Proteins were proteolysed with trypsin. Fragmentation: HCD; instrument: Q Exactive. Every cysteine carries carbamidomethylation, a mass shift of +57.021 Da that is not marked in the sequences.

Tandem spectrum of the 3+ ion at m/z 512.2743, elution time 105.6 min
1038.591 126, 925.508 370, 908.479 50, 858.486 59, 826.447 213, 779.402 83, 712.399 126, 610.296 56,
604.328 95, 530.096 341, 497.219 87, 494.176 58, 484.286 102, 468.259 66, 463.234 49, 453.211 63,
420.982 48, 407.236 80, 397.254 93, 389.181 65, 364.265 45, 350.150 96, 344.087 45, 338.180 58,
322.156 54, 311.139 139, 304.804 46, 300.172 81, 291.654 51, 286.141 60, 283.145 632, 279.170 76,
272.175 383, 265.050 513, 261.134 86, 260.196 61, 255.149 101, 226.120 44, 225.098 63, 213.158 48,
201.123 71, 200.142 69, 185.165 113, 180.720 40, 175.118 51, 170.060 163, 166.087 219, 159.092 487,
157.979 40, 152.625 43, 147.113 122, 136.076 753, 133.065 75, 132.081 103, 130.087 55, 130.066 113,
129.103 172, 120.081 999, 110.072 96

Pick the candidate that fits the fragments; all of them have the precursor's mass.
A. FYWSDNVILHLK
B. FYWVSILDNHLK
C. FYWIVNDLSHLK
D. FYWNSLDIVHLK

Candidate C.

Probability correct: 99%
Fragment matches: 110.072 [imm. H] | 120.081 [imm. F] | 129.103 [y1-H2O] | 130.087 [y1-NH3] | 136.076 [imm. Y] | 147.113 [y1] | 159.092 [imm. W] | 185.165 [int. IV-CO] | 201.123 [int. LS] | 213.158 [int. IV] | 225.098 [int. SH] | 260.196 [y2] | 272.175 [int. WI-CO] | 283.145 [a2] | 300.172 [int. WI] | 311.139 [b2] | 322.156 [int. YW-CO] | 338.180 [int. LSH] | 350.150 [int. YW] | 397.254 [y3] | 453.211 [int. DLSH] | 463.234 [int. YWI] | 484.286 [y4] | 497.219 [b3] | 604.328 [y10-NH3²⁺] | 610.296 [b4] | 712.399 [y6] | 826.447 [y7] | 908.479 [y8-NH3] | 925.508 [y8] | 1038.591 [y9]